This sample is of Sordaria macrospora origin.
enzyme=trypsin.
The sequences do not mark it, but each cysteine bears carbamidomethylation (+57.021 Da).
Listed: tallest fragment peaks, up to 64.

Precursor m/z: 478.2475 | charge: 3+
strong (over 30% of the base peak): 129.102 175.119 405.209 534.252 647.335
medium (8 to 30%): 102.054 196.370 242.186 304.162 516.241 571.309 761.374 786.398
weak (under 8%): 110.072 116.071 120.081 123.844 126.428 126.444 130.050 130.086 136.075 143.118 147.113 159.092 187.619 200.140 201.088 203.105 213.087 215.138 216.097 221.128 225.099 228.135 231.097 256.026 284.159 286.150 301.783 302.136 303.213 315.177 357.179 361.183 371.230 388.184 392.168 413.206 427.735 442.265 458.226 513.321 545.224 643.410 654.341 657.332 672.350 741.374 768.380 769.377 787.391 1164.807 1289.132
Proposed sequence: LKEAETNLETER
Chance of being right: 0.95
Mods: none; Theoretical neutral mass: 1431.7205 Da; Mass error: +0.1 ppm; Matched intensity: 72%; Bond coverage: 10 of 11; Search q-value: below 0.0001; Organism: Sordaria macrospora; Observed mass: 1431.721 Da; Order not fixed by the main ion series: L1-K2
Interpreted peaks: Imm-E at 102.054; y1+ at 175.119; internal NL-CO at 200.140; internal EA at 201.088; y3++ at 203.105; internal ET-H2O at 213.087; internal TN at 216.097; internal NL at 228.135; internal ET at 231.097; b2+ at 242.186; y2-H2O+ at 286.150; internal AET at 302.136; y2+ at 304.162; internal NLE at 357.179; b3+ at 371.230; y3-NH3+ at 388.184; y3+ at 405.209; b4+ at 442.265; internal KEAE at 458.226; y4-H2O+ at 516.241; y4+ at 534.252; b5+ at 571.309; y5+ at 647.335; b6-H2O+ at 654.341; b6+ at 672.350; y6+ at 761.374; b7-H2O+ at 768.380; b7-NH3+ at 769.377; b7+ at 786.398